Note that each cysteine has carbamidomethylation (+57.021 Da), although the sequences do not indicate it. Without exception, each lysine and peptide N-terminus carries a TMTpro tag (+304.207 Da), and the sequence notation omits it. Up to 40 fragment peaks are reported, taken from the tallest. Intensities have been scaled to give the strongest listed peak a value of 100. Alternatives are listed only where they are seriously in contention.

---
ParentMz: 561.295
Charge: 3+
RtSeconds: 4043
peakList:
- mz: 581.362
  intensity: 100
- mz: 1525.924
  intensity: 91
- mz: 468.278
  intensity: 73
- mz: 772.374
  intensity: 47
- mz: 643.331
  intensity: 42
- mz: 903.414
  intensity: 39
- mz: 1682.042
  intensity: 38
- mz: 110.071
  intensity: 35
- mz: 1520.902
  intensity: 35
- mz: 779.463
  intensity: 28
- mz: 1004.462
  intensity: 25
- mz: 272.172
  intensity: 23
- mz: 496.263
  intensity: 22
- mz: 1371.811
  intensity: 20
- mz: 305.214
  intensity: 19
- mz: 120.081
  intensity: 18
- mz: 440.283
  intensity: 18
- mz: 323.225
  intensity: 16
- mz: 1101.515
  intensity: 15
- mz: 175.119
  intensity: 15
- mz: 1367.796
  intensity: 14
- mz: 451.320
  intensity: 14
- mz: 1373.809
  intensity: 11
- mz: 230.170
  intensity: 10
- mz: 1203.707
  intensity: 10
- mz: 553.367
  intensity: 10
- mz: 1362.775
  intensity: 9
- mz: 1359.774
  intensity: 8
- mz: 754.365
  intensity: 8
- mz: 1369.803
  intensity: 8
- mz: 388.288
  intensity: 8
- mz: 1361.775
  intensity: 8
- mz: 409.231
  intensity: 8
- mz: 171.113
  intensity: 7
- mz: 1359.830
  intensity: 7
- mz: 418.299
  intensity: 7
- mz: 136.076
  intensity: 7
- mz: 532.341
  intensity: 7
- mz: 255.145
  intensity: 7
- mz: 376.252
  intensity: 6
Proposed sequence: YLPTMEFSHPR, confident, 99%
Formula: C71[13C]7H117N17[15N]2O20S
Matched intensity: 63%
Backbone bonds with an ion: 10 of 10
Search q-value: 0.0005
Source protein: 5'-3' exonuclease PLD3 (Pld3, Q5FVH2)
Taxon: Rattus norvegicus
Fragment assignments: immonium H (110.07); immonium F (120.08); immonium Y (136.08); y1+ (175.12); y2-NH3+ (255.15); y2+ (272.17); cleaved tag (305.21); y3+ (409.23); a1+ (440.28); b1+ (468.28); y4+ (496.26); a2+ (553.37); b2+ (581.36); y5+ (643.33); y6-H2O+ (754.37); y6+ (772.37); b4+ (779.46); y7+ (903.41); y8+ (1004.46); y9+ (1101.52)

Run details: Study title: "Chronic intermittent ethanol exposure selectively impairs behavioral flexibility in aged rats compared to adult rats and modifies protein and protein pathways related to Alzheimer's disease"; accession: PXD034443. The sample was obtained from Rattus norvegicus. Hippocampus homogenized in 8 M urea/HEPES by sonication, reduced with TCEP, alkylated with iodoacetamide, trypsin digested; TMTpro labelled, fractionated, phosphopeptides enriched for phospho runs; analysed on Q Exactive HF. Sample conditions: material: hippocampus; time: young adult (8 weeks old at start); tmt mix: ethanol gavage and water gavage rats; fraction: 9. The protein sample was treated with trypsin for digestion. Acquisition was done on Q Exactive HF.